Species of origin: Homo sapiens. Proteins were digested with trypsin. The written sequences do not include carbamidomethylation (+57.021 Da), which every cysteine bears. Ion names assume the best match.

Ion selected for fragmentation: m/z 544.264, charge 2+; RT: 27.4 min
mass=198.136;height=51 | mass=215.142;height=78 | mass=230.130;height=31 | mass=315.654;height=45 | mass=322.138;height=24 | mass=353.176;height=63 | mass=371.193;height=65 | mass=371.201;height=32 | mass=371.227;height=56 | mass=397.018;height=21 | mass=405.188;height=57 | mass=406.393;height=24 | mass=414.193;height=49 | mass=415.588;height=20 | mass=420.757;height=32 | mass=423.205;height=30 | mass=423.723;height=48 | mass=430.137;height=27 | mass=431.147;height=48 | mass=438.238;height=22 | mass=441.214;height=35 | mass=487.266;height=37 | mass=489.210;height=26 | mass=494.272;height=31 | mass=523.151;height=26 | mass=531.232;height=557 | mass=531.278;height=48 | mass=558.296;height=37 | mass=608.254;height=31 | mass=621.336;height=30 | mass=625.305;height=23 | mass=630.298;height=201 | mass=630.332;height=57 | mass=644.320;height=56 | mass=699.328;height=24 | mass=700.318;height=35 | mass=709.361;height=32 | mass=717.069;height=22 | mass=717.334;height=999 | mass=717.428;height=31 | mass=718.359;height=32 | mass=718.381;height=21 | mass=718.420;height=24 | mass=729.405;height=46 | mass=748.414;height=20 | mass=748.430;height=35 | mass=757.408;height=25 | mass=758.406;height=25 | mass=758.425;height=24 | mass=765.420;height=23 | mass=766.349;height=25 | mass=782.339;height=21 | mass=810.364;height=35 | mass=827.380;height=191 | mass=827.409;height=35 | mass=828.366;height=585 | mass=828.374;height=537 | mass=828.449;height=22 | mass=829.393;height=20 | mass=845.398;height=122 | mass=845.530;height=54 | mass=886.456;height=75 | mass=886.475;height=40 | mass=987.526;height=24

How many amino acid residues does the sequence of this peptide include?
A total of 8 residues.

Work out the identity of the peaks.
215.14 is a2, 315.65 is y4^2, 353.18 is b3-H2O, 371.19 is b3, 414.19 is y6-H2O^2, 423.21 is y6^2, 430.14 is internal SVY(+79.97), 531.23 is y3, 630.30 is y4, 699.33 is y5-H2O, 700.32 is y5-NH3, 717.33 is y5, 827.38 is y6-H2O, 828.37 is y6-NH3, 845.40 is y6

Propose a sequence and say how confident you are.
EIQSVY(+79.97)IR
Confidence: 0.98

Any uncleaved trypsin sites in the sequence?
None were missed.

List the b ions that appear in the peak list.
b3.